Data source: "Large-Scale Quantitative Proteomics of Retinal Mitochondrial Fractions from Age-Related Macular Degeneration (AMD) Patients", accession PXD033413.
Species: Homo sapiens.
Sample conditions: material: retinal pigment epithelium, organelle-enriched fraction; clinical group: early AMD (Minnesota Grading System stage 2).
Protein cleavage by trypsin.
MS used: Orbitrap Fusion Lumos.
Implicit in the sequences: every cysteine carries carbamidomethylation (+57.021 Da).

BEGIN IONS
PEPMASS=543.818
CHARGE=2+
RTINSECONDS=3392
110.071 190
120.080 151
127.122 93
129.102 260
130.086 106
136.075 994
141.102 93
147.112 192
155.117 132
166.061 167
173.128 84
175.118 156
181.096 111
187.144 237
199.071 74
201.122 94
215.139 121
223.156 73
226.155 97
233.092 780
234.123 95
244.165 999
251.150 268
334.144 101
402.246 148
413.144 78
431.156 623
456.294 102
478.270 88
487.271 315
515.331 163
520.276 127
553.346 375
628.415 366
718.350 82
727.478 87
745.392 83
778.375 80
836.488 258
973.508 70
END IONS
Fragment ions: y1 = 147.11, y8 = 836.49, y9²⁺ = 487.27, b2 = 251.15, y1-H2O = 129.10, y1-NH3 = 130.09, y9-H2O²⁺ = 478.27, a2 = 223.16, H immonium = 110.07, F immonium = 120.08
Proposed peptide: IHSAALSFLK
Match confidence: good
PTMs: none; Matched intensity: 22%; Cleavages seen: 3 of 9; Protein: Volume-regulated anion channel subunit LRRC8C (LRRC8C, Q8TDW0); Position in protein: 481-490; Organism: Homo sapiens